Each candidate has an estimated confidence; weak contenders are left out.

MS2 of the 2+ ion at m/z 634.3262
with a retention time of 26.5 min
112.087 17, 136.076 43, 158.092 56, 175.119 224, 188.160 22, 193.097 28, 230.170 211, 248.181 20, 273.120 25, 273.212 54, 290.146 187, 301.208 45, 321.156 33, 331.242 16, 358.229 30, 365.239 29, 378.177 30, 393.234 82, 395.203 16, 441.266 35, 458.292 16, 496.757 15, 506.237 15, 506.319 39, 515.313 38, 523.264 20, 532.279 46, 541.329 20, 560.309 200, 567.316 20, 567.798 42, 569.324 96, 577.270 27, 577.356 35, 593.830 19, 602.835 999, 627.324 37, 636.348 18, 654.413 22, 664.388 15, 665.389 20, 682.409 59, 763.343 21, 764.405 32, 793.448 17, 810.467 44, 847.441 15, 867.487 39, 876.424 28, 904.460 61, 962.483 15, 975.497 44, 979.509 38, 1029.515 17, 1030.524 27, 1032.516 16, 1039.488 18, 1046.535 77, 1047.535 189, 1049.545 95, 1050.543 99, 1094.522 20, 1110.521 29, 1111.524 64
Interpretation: [TMT6plex]-YIASQADDR (99%)
Molecular formula: C51[13C]4H87N14[15N]O19
Theoretical neutral mass: 1266.6407 Da
Error: -2.3 ppm
Bond coverage: 6 of 8
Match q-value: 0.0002
Peak labels: [(175.119, "y1"), (290.146, "y2"), (393.234, "b1"), (506.319, "b2"), (577.356, "b3"), (664.388, "b4"), (158.092, "y1-NH3"), (273.120, "y2-NH3"), (365.239, "a1"), (112.087, "immonium R-NH3"), (136.076, "immonium Y"), (230.170, "tag ion")]

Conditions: The study's record names Homo sapiens and Mus musculus. The sample: method: TMT isobaric labelling, high pH reversed-phase fractionation, nanoLC-MS/MS DDA; fraction: fraction 7. Enzyme used for proteolysis: trypsin. Fragment ions were generated by HCD.